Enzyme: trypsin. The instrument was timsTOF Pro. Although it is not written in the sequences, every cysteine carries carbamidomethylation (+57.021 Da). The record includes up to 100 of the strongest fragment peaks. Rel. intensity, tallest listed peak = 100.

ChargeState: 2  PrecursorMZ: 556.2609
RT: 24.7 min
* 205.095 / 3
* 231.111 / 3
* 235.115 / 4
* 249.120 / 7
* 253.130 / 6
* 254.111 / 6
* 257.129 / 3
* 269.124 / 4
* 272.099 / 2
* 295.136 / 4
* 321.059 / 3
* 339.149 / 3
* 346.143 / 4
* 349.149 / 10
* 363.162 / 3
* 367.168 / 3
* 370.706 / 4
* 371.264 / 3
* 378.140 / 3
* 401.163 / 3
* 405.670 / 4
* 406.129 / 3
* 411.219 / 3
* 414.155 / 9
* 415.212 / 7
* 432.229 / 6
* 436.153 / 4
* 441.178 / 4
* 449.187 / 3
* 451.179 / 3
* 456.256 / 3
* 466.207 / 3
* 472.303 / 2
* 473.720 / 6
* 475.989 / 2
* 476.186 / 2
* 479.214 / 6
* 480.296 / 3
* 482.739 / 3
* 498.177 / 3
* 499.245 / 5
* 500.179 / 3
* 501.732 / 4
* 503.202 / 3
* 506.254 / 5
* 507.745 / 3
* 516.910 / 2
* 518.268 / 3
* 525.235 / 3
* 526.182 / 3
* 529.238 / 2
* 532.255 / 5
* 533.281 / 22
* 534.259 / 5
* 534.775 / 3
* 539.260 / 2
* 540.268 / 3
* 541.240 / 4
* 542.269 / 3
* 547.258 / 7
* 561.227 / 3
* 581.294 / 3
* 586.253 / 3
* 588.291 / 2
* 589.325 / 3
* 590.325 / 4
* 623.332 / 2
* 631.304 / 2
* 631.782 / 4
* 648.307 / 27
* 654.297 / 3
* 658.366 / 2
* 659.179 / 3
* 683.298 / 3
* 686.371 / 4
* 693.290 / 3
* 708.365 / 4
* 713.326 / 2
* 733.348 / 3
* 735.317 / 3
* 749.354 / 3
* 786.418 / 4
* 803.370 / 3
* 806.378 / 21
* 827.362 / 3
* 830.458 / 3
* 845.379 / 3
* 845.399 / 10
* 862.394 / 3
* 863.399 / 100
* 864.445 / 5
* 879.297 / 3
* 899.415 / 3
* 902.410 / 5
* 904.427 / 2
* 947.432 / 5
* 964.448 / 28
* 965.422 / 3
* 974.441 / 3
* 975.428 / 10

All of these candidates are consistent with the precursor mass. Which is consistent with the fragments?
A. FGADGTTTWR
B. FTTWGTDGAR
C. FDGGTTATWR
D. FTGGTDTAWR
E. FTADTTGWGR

The answer is D, FTGGTDTAWR. b and y ions with a match: 2 for A, 3 for B, 2 for C, 9 for D and 3 for E.

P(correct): 99%
Matched peaks: 432.229: y3 | 533.281: y4 | 648.307: y5 | 749.354: y6 | 806.378: y7 | 863.399: y8 | 964.448: y9 | 249.120: b2 | 363.162: b4 | 415.212: y3-NH3 | 845.399: y8-H2O | 947.432: y9-NH3 | 473.720: y9-H2O 2+ | 231.111: b2-H2O | 561.227: b6-H2O | 547.258: precursor-H2O 2+